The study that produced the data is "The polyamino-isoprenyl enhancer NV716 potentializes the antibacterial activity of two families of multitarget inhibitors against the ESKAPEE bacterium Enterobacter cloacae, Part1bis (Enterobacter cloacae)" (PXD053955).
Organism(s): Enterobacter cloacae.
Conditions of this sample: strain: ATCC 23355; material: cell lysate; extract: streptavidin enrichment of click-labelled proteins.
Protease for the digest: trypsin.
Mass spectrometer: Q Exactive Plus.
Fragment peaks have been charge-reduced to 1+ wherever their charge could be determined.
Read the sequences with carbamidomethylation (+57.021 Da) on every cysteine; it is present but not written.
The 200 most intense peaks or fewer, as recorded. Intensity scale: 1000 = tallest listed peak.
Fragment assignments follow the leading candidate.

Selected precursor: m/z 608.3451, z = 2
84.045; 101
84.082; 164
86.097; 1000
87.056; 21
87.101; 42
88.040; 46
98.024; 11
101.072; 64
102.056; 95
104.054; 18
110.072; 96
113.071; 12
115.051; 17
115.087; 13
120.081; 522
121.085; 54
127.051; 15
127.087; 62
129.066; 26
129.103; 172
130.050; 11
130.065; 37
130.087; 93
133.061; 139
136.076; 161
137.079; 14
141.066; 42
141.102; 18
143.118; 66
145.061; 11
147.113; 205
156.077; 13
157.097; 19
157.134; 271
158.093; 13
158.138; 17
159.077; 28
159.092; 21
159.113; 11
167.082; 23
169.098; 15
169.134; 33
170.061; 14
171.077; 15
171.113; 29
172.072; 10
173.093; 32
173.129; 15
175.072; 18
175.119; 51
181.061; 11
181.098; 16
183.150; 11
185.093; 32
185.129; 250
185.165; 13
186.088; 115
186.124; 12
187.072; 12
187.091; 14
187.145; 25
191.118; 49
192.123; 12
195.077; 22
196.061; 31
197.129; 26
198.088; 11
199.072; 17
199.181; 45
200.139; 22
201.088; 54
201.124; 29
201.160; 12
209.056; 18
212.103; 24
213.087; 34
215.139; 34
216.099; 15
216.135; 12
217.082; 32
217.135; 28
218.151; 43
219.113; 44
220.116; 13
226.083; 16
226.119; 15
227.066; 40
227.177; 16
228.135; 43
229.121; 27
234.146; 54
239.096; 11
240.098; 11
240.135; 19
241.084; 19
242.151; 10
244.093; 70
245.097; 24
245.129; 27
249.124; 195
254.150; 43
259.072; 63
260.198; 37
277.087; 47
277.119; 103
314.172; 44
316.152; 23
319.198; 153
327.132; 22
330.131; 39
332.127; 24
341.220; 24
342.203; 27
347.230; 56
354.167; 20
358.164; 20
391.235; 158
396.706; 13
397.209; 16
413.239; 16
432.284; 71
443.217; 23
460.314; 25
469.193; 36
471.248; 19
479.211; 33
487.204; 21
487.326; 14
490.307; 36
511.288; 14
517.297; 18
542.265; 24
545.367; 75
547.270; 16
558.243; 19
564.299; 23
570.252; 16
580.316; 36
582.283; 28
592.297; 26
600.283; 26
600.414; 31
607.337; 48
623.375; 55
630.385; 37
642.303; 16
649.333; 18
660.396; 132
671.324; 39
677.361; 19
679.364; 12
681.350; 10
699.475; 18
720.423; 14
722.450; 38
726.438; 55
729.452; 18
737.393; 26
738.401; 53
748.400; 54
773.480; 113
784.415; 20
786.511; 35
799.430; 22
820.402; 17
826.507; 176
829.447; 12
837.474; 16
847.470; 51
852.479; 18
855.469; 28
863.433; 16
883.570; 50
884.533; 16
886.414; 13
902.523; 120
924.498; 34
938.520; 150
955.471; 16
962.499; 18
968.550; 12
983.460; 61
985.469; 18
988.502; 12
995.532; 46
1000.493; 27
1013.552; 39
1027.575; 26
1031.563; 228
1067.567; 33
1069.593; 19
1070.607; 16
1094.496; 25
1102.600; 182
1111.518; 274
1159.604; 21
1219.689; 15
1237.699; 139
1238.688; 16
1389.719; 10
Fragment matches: 147.113 = y1; 218.151 = y2; 319.198 = y3; 432.284 = y4; 545.367 = y5; 660.396 = y6; 773.480 = y7; 902.523 = y8; 1031.563 = y9; 1102.600 = y10; 185.129 = b2; 314.172 = b3; 443.217 = b4; 671.324 = b6; 784.415 = b7; 129.103 = y1-H2O; 130.087 = y1-NH3; 200.139 = y2-H2O; 201.124 = y2-NH3; 1013.552 = y9-H2O; 157.134 = a2; 330.131 = int AEE; 342.203 = int LDL; 358.164 = int ELD; 471.248 = int ELDL; 487.204 = int EELD; 84.045 = imm E-H2O; 84.082 = imm K-NH3; 86.097 = imm L/I; 88.040 = imm D; 102.056 = imm E; 87.101 = imm L/I isotope; 158.138 = a2 isotope
Proposed peptides:
* IAEELDLITAK, almost certain, 99%
Mass error: -0.1 ppm
Intensity explained: 39%
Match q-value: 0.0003
From protein: tRNA-specific 2-thiouridylase MnmA (mnmA, A0A6S5JTJ5)
Location: 201-211
Organism: Enterobacter cloacae
Stretches of unproven order: none